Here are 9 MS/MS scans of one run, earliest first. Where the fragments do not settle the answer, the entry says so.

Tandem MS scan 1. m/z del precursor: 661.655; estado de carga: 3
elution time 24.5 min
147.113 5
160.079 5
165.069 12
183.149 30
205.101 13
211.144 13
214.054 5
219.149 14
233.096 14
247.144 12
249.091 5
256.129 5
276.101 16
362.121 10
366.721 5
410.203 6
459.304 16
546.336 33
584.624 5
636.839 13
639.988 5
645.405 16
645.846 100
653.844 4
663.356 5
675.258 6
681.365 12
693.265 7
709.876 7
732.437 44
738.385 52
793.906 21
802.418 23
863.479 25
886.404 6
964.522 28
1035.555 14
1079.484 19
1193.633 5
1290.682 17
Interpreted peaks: y1 147.11, int TM-CO 205.10, int TM 233.10, b2 249.09, int PGT 256.13, b3-H2O 362.12, y7²⁺ 366.72, y4 459.30, y5 546.34, y13-H2O²⁺ 636.84, y6 645.41, y13²⁺ 645.85, b7-H2O 675.26, y14²⁺ 681.37, b7 693.27, y15²⁺ 709.88, y7 732.44, y16²⁺ 738.39, y17-NH3²⁺ 793.91, y17²⁺ 802.42, y8 863.48, y9 964.52, y10 1035.56, y12 1193.63, y13 1290.68
Best candidate: M[Oxidation]TMQGGAPGTATMSVSGVRK [0.50]; MTM[Oxidation]QGGAPGTATMSVSGVRK [0.45]

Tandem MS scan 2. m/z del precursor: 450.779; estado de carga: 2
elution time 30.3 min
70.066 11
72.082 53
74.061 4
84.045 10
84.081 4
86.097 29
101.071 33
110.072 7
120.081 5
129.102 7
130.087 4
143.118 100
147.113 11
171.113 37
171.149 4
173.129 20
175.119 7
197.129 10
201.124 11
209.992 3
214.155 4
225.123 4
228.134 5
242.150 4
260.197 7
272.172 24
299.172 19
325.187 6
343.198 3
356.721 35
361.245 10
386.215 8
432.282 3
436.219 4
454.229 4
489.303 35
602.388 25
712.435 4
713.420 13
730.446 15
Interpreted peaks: immonium V 72.08, immonium T 74.06, immonium Q-NH3 84.05, immonium K-NH3 84.08, immonium L/I 86.10, immonium Q 101.07, y1-H2O 129.10, y1-NH3 130.09, a2 143.12, y1 147.11, b2 171.11, int QL-CO 214.16, int VQ 228.13, int QL 242.15, y2 260.20, b3 299.17, int LGAT 343.20, y7-H2O²⁺ 356.72, y3 361.25, y4 432.28, y5 489.30, y6 602.39, y7-H2O 712.44, y7-NH3 713.42, y7 730.45
Best candidate: AVQLGATLK [0.99]

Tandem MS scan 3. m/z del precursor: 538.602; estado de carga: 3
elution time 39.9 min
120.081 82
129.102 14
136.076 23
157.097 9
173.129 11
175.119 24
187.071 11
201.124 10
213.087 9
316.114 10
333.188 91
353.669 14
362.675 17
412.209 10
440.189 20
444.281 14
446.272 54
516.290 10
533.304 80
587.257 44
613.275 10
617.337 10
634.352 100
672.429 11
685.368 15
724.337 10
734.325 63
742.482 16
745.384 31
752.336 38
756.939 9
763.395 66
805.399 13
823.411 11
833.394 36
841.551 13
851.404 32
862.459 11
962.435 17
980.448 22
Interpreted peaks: immonium F 120.08, int SL-CO 173.13, y1 175.12, int SL 201.12, y3 333.19, b4-H2O 440.19, y4 446.27, y5 533.30, b5-H2O 587.26, y6 634.35, y12²⁺ 685.37, a6 724.34, b6-H2O 734.33, y7-H2O 745.38, b6 752.34, y7 763.40, a7 823.41, b7-H2O 833.39, b7 851.40, y8 862.46, b8-H2O 962.44, b8 980.45
Best candidate: EDGRFFVETSLGTR [0.99]

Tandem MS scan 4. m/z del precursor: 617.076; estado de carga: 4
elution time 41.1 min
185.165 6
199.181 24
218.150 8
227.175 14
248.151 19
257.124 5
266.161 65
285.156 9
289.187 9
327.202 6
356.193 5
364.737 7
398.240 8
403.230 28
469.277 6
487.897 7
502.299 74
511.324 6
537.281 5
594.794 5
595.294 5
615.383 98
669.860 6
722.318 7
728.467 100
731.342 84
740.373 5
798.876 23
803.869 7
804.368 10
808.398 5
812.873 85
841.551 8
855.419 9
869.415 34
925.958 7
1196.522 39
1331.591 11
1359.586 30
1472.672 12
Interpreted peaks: int II-CO 199.18, y2 218.15, int II 227.18, b2-H2O 248.15, int NAA 257.12, b2 266.16, int VNA 285.16, y3 289.19, int IVN 327.20, int VNAA 356.19, y7²⁺ 364.74, int IVNA 398.24, y4 403.23, b13³⁺ 487.90, y5 502.30, b9²⁺ 537.28, b10²⁺ 594.79, b10²⁺ iso1 595.29, y6 615.38, y7 728.47, b13²⁺ 731.34, b6 740.37, b14-H2O²⁺ 803.87, b14-H2O²⁺ iso1 804.37, b14²⁺ 812.87, y8 841.55, b15²⁺ 869.42, b16²⁺ 925.96
Best candidate: HKPEFTPHVDTGDYIIIVNAAK [0.99]

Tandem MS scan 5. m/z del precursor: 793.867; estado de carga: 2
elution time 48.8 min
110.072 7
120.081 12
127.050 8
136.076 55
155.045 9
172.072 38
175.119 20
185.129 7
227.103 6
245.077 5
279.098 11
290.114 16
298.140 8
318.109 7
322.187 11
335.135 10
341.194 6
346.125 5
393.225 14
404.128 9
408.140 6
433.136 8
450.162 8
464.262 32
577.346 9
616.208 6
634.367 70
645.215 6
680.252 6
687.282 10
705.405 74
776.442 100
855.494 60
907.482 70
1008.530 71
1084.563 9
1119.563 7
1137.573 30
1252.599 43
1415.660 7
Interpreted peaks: immonium F 120.08, immonium Y 136.08, b2-NH3 155.05, b2 172.07, y1 175.12, int IA 185.13, int DE 245.08, int YD 279.10, b3-NH3 318.11, y2 322.19, b3 335.14, int DET 346.13, y3 393.23, int YDE 408.14, b4-NH3 433.14, b4 450.16, y4 464.26, y5 577.35, y6 634.37, b6 680.25, y7 705.41, y8 776.44, y9 907.48, y10 1008.53, y11-H2O 1119.56, y11 1137.57, y12 1252.60, y13 1415.66
Best candidate: GNYDETMAAGIAAFR [0.99]

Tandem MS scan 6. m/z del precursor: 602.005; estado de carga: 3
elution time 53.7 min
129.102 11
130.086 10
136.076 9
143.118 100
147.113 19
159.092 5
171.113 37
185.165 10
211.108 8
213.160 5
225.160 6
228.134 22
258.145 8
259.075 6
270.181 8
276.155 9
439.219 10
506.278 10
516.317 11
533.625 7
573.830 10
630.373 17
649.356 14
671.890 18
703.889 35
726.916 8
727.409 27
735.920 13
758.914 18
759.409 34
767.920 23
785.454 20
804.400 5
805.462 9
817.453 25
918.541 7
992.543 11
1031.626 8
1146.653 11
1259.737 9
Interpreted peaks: y1-H2O 129.10, y1-NH3 130.09, immonium Y 136.08, a2 143.12, y1 147.11, b2 171.11, int IV-CO 185.17, y3-H2O²⁺ 211.11, int IV 213.16, int VQ 228.13, y2-H2O 258.15, b3 270.18, y2 276.16, y3 439.22, y8²⁺ 516.32, y9²⁺ 573.83, y10²⁺ 630.37, y5 649.36, y11-CH4SO²⁺ 671.89, y11²⁺ 703.89, y12-CH4SO²⁺ 735.92, y12-H2O²⁺ 758.91, y12-NH3²⁺ 759.41, y12²⁺ 767.92, y13-CH4SO²⁺ 785.45, y6 805.46, y13²⁺ 817.45, y7 918.54, y8 1031.63, y9 1146.65, y10 1259.74
Best candidate: GIVQM[Oxidation]LDLLRPIYEK [0.99]

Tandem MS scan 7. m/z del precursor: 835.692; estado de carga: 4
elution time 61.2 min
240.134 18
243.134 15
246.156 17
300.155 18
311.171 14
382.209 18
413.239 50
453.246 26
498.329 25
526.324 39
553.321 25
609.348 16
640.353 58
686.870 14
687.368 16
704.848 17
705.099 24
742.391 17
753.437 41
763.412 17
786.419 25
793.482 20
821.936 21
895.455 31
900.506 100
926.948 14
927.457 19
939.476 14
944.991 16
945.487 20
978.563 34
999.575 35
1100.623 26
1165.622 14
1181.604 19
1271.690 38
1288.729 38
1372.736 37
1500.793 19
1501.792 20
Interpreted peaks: int APA 240.13, int IE 243.13, y2 246.16, int GIE 300.16, int APAA 311.17, int PAVN 382.21, b4 413.24, int PAVNA 453.25, a5 498.33, b5 526.32, y5 553.32, y6 640.35, y13²⁺ 686.87, y13²⁺ iso1 687.37, y14-NH3²⁺ 742.39, y7 753.44, y15²⁺ 786.42, b8 793.48, y16²⁺ 821.94, y17²⁺ 895.46, y8 900.51, y18²⁺ 944.99, y18²⁺ iso1 945.49, b10 978.56, y9 999.58, y10 1100.62, y23²⁺ 1181.60, y12 1271.69, b14 1288.73, y13 1372.74, y14 1500.79, y14 iso1 1501.79
Best candidate: LGIELPAVNAPAAAYVM[Oxidation]AAQTGNTVFLSGHIAR [0.99]

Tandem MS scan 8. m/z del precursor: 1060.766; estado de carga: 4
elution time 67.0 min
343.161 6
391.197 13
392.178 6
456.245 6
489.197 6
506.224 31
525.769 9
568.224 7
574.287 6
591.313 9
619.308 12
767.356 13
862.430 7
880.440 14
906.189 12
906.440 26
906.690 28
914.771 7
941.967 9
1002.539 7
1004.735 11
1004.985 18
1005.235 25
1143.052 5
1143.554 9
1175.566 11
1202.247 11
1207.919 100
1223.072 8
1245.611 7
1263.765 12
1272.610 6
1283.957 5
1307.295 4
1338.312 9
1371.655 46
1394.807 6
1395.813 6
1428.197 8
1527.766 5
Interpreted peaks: int LDN 343.16, b3 391.20, int LYD 392.18, b4-NH3 489.20, b4 506.22, y8²⁺ 525.77, int PPEED 568.22, a5 591.31, b5 619.31, y23³⁺ 914.77, y15²⁺ 941.97, y19²⁺ 1143.05, y19²⁺ iso1 1143.55, y30³⁺ 1175.57, y31³⁺ 1207.92, y20²⁺ 1223.07, y32³⁺ 1245.61, y21²⁺ 1272.61, y33³⁺ 1283.96, y34³⁺ 1338.31, y23²⁺ 1371.66, y24²⁺ 1428.20, y26²⁺ 1527.77
Best candidate: NLYDLPPEEDAKIPTVC[Carbamidomethyl]SSLDQALEYLDNDREFLTR [0.90]

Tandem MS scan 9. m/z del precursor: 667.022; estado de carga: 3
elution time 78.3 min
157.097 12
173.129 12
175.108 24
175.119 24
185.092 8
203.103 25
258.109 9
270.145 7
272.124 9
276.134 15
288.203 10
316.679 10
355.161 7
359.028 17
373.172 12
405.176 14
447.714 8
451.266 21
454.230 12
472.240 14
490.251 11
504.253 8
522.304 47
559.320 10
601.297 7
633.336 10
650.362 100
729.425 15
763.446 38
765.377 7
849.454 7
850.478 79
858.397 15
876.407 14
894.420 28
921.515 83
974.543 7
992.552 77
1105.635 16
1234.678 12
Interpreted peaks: a2 175.11, y1 175.12, b2-H2O 185.09, b2 203.10, int QE 258.11, b3-H2O 272.12, int FQ 276.13, y2 288.20, b4-H2O 373.17, int FQE 405.18, y3 451.27, b5-H2O 472.24, b5 490.25, y4 522.30, y5-NH3 633.34, y5 650.36, y6 763.45, b7 765.38, y7 850.48, b8-H2O 876.41, b8 894.42, y8 921.52, y9-H2O 974.54, y9 992.55, y10 1105.64, y11 1234.68
Best candidate: TTSTVFQELAASIQAYLR [0.99]

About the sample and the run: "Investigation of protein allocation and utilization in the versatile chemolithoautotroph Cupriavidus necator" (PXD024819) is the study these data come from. In terms of species, the sample is from Cupriavidus necator H16. The sample: strain: H16 (DSM 428); genome: GCA_000009285.2; material: whole cells; setting: chemostat steady state; medium: minimal medium, ammonium limitation (fructose carbon source); dilution rate: 0.25 per hour. The protease here was trypsin. Fragmentation: HCD; instrument: Q Exactive HF.